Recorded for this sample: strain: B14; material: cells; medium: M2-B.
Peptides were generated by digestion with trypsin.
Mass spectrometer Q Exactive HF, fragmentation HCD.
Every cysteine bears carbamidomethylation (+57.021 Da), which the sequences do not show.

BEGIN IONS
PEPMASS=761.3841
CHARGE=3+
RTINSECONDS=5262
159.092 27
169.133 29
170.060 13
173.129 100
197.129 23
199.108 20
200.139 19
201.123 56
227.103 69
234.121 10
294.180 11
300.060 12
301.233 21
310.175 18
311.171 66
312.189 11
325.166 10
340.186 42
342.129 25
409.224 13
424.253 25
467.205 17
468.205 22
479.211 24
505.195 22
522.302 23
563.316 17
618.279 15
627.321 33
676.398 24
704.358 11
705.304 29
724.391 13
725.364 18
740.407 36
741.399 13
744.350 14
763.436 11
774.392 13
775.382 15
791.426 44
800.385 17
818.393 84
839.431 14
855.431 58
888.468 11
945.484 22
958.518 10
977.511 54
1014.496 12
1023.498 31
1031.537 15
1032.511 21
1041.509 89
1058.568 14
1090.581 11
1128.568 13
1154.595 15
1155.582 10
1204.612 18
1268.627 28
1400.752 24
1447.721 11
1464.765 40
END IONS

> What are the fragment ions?
  310.175 y2
  627.321 y5
  740.407 y6
  855.431 y7
  1041.509 y8
  1154.595 y9
  1268.627 y10
  1464.765 y12
  201.123 b2
  479.211 b4
  705.304 b6
  818.393 b7
  1014.496 b9
  1128.568 b10
  563.316 y5-CH4SO
  791.426 y7-CH4SO
  977.511 y8-CH4SO
  1023.498 y8-H2O
  1400.752 y12-CH4SO
  1447.721 y12-NH3
  1032.511 y17-H2O 2+
  800.385 b7-H2O
  173.129 a2
  169.133 PV-CO internal
  197.129 PV internal
  199.108 PE-CO internal
  227.103 PE internal
  311.171 PVN internal
  340.186 PEI internal
  342.129 DPE internal
  424.253 IPVN internal
  505.195 YDPE internal
  725.364 PVNIWD internal
  159.092 W immonium

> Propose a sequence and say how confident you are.
TVYDPEIPVNIWDLGM[+15.9949]IYK
Estimated probability: 99%

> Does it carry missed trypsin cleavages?
Missed cleavages: none.

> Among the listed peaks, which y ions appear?
y2, y5, y6, y7, y8, y9, y10 and y12.

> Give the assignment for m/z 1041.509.
m/z 1041.509 is identified as y8, representing the last 8 residues (WDLGMIYK), charge 1+.

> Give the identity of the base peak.
m/z 173.129 is due to a2, that is, the first 2 residues (TV), charge 1+, minus CO.